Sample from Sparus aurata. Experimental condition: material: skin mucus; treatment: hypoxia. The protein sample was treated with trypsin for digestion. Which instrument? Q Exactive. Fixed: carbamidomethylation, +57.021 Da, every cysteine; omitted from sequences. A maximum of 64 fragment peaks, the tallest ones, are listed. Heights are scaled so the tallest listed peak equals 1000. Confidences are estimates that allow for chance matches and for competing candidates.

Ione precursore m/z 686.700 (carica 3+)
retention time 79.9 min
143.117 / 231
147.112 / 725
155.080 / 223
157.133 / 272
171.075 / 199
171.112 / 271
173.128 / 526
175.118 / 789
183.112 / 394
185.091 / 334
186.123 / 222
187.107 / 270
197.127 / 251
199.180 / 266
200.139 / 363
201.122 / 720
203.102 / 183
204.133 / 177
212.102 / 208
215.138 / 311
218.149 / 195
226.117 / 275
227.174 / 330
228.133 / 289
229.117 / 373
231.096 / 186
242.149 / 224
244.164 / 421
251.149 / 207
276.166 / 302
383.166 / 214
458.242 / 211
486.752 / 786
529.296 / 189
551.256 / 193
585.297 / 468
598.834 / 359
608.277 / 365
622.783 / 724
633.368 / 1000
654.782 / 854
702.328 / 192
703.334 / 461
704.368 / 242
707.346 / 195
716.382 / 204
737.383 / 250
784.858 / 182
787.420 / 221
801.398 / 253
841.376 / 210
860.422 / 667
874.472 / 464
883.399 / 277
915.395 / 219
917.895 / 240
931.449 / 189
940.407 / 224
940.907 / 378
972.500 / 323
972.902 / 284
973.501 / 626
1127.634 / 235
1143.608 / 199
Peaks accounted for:
  147.112 y1
  173.128 a2
  183.112 b2-H2O
  201.122 b2
  458.242 b9++
  486.752 b10++
  716.382 b7
  787.420 b8
  860.422 y7
  972.500 b10
  973.501 y8
  1143.608 y10
Sequence: LSVHHAAAQGLIDQGHLYK
Confidence: 0.90
Elemental formula: C92H144N28O26; Intensity explained: 26%; Bond coverage: 8 of 18; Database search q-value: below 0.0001; Protein: Envoplakin-like (LOC115575925, A0A671U1Y1); Residues: 1898-1916; Organism: Sparus aurata; Precursor neutral mass: 2057.078 Da; Residues the ladder does not order: L1-S2, V3-A7, D13-Y18